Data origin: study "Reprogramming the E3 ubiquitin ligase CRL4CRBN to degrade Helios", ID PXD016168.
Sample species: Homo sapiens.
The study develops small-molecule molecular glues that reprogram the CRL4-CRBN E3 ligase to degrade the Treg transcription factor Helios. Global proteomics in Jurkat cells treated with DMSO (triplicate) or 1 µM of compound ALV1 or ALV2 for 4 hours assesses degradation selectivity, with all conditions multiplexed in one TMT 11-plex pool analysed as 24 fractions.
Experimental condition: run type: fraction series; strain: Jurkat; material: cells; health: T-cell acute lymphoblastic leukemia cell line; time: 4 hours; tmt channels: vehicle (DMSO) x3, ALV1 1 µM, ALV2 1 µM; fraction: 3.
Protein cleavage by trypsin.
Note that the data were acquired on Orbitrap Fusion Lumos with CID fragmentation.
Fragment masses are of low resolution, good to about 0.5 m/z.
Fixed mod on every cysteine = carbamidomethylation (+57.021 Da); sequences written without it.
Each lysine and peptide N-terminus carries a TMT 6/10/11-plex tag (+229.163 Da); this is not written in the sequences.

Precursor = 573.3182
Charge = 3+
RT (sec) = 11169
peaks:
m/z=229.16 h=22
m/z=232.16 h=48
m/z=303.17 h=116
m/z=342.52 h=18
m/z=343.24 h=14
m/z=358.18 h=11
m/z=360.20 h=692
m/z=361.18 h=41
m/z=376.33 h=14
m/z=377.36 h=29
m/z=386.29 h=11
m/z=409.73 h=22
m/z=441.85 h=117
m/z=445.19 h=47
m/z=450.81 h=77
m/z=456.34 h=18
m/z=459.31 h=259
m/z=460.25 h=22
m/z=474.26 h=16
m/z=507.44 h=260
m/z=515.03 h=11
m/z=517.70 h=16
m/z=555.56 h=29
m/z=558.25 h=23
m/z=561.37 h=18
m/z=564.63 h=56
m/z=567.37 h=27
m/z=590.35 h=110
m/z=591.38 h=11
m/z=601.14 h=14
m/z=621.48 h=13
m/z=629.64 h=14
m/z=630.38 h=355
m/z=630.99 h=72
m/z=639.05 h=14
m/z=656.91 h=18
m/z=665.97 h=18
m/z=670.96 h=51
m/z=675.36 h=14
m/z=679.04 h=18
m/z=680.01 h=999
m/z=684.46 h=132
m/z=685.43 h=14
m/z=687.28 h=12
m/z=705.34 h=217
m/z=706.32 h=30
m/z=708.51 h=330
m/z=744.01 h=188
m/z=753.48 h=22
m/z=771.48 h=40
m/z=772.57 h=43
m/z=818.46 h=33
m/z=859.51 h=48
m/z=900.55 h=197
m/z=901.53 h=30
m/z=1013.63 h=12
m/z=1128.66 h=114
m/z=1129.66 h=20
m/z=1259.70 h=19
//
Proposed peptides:
1) LLDISELDMVGAGR (secure, 99%)
Molecular formula: C71[13C]4H129N18[15N]O24S
Monoisotopic mass: 1716.9283 Da
Precursor error: +2.6 ppm
Bonds covered: 10 of 13
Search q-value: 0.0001
Organism: Homo sapiens
Measured neutral mass: 1716.933 Da
Labelled peaks:
- 232.16: y2 +GR
- 303.17: y3 +A
- 360.20: y4 +G
- 459.31: y5 +V
- 590.35: y6 +M
- 705.34: y7 +D
- 818.46: y8 +L
- 409.73: y8^2
- 684.46: b4
- 771.48: b5 +S
- 900.55: b6 +E
- 450.81: b6^2
- 1013.63: b7 +L
- 507.44: b7^2
- 1128.66: b8 +D
- 1259.70: b9 +M
- 630.38: b9^2
- 680.01: b10^2 +V
- 708.51: b11^2 +G
- 744.01: b12^2 +A
- 772.57: b13^2 +G
- 753.48: b5-H2O
- 670.96: b10-H2O^2
- 567.37: prec-H2O^3
- 361.18: y4 isotope
- 460.25: y5 isotope
- 591.38: y6 isotope
- 685.43: b4 isotope
- 706.32: y7 isotope
- 901.53: b6 isotope
- 1129.66: b8 isotope